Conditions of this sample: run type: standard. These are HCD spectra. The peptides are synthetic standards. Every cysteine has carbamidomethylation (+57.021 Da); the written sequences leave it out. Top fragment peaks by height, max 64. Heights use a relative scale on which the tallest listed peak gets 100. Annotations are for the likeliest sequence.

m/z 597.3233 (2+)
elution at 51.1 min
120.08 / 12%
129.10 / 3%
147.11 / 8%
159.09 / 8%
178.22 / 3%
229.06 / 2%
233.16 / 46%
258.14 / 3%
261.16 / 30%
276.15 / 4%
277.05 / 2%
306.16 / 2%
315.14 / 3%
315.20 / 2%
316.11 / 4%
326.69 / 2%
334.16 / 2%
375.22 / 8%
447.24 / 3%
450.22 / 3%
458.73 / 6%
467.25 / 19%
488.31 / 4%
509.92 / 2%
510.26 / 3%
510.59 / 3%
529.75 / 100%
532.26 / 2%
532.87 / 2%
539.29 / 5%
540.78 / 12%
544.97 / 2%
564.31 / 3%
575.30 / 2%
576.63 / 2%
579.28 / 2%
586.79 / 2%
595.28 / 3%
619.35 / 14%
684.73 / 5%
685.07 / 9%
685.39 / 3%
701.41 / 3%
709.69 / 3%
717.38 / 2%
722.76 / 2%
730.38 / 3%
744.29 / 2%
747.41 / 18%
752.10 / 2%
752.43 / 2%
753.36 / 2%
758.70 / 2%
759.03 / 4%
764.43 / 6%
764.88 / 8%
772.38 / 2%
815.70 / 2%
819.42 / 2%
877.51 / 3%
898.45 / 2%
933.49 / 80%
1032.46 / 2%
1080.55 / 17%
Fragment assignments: 120.08 = imm F, 129.10 = y1-H2O, 147.11 = y1, 159.09 = imm W, 233.16 = a2, 258.14 = y2-H2O, 261.16 = b2, 276.15 = y2, 306.16 = int FW-CO, 315.14 = int WQ, 334.16 = int FW, 375.22 = y3, 447.24 = b3, 458.73 = y7-NH3 2+, 467.25 = y7 2+, 488.31 = y4, 532.26 = y8-NH3 2+, 540.78 = y8 2+, 575.30 = b4, 619.35 = y5, 730.38 = y6-NH3, 747.41 = y6, 819.42 = b6, 933.49 = y7, 1080.55 = y8
Candidate: IFWQMLVEK (very high, 99%)
Modified residues: none; Formula: C58H88N12O13S; Theoretical neutral mass: 1192.6315 Da; Precursor error: +0.5 ppm; Share of listed intensity explained: 60%; Backbone bonds with an ion: 8 of 8; Neutral mass: 1192.632 Da; Order taken from the database: none